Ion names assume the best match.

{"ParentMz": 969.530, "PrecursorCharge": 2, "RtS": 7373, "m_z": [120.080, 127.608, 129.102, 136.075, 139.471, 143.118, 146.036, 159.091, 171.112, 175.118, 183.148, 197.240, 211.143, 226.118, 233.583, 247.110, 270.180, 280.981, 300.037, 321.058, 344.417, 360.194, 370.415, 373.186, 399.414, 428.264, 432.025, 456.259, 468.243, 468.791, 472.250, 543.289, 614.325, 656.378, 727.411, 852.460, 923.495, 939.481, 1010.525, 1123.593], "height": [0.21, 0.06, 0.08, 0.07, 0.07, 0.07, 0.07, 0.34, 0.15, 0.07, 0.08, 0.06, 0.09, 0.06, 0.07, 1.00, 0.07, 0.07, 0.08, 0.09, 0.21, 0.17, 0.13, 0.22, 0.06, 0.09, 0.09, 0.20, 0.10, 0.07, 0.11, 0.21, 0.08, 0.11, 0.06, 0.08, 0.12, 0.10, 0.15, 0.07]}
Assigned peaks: 247.110 is y2; 360.194 is y3; 171.112 is b2; 270.180 is b3; 456.259 is b4; 852.460 is b8; 923.495 is b9; 143.118 is a2; 428.264 is a4; 183.148 is internal LP-CO; 211.143 is internal LP; 373.186 is internal PFQ; 468.243 is internal PDAIA; 472.250 is internal PFQV; 543.289 is internal PFQVA; 656.378 is internal PFQVAI; 120.080 is F immonium; 159.091 is W immonium
Plausible peptides:
#1 GIVWPDAIAPFQVAILPM 90%
Explained intensity: 65% | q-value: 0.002 | From protein: Proline--tRNA ligase (proS, Q8X8W2) | Measured neutral mass: 1937.045 Da | Cleavage: one end was not made by the enzyme | Order not fixed by the main ion series: G1-I2, P5-I8, P10-I15, P17-M18

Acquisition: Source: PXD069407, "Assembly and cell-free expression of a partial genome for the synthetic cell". The proteins were cleaved with trypsin. For these measurements the instrument was Q Exactive.